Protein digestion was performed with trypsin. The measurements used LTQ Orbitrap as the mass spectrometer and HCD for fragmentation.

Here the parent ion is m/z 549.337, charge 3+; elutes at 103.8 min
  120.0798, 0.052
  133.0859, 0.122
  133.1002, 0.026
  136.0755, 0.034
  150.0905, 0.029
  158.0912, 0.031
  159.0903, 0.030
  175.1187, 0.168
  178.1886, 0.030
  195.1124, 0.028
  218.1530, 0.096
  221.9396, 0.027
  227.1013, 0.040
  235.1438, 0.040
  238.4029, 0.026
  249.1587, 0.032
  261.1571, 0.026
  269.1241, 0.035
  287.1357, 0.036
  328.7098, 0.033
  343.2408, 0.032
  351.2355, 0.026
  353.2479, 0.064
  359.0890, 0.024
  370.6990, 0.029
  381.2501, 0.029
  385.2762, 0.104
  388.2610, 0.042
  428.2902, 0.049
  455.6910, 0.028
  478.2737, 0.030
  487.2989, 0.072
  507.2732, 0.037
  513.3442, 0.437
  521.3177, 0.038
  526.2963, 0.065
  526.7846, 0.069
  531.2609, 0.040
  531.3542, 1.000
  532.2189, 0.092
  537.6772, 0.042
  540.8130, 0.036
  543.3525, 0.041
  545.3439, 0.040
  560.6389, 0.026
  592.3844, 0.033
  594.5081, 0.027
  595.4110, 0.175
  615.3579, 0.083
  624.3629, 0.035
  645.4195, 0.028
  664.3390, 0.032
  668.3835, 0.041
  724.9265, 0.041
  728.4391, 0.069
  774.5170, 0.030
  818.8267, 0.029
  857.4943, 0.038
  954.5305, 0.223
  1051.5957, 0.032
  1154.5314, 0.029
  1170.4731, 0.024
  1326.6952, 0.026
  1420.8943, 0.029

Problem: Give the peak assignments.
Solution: 175.1187 y1+ +R | 487.2989 y4+ +LAQ | 615.3579 y5+ +Q | 728.4391 y6+ +I | 857.4943 y7+ +E | 954.5305 y8+ +P | 1051.5957 y9+ +P | 526.2963 y9++ | 385.2762 b4+ | 595.4110 b6+ +PL | 158.0912 y1-NH3+

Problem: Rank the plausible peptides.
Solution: [+32.0564]-VPGVPLPPEIQLAQR
Conf.: high

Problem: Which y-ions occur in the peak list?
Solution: y1, y4, y5, y6, y7, y8 and y9.

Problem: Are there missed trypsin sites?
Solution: Zero missed sites.

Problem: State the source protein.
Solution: Ribosomal RNA processing protein 1 homolog A (Rrp1, P56183), residues 2 to 16.